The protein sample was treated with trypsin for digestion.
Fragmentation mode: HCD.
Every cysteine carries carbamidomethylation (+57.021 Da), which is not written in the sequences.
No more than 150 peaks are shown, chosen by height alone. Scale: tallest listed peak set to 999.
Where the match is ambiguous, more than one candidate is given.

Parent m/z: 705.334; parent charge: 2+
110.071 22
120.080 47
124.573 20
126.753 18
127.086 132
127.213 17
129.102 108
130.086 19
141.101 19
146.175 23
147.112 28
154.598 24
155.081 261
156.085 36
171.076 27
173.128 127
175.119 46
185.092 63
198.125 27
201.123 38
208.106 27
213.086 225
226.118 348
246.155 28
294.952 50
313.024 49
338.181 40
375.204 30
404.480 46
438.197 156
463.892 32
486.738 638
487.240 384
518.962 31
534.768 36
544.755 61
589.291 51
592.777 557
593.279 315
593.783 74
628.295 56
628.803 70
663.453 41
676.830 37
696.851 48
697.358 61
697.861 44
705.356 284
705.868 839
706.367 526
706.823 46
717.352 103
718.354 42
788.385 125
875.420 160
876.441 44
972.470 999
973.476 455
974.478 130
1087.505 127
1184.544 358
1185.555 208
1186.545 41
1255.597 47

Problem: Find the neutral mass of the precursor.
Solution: First m/z − 1.00728, then × 2: 1408.653 Da.

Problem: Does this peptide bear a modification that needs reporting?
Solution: No, none to report.

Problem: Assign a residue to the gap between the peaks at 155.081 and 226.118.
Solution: Between the peaks lies a gap of 71.037, matching alanine (A), for which the residue mass is 71.037.

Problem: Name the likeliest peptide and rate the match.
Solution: GPAPDPSAQDELGR
P(correct): 99%

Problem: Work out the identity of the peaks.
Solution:
- a2, 127.086
- b2, 155.081
- b2 isotope, 156.085
- y1, 175.119
- internal-PS, 185.092
- a3, 198.125
- b3-H2O, 208.106
- internal-PD, 213.086
- b3, 226.118
- b5, 438.197
- y9 2+, 486.738
- y9 2+ isotope, 487.240
- y5, 589.291
- y11 2+, 592.777
- y11 2+ isotope, 593.279
- y11 2+ 2nd isotope, 593.783
- y12 2+, 628.295
- y13 2+, 676.830
- y6, 717.352
- y6 isotope, 718.354
- y7, 788.385
- y8, 875.420
- y9, 972.470
- y9 isotope, 973.476
- y9 2nd isotope, 974.478
- y10, 1087.505
- y11, 1184.544
- y11 isotope, 1185.555
- y12, 1255.597

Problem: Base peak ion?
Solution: The peak at m/z 972.470 comes from y9, that is, the last 9 residues (PSAQDELGR), charge 1+.

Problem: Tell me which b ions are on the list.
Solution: b2, b3 and b5.

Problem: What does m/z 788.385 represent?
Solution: That's y7 at m/z 788.385, in other words the last 7 residues (AQDELGR), charge 1+.

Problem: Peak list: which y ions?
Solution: y1, y5, y6, y7, y8, y9, y10, y11, y12 and y13.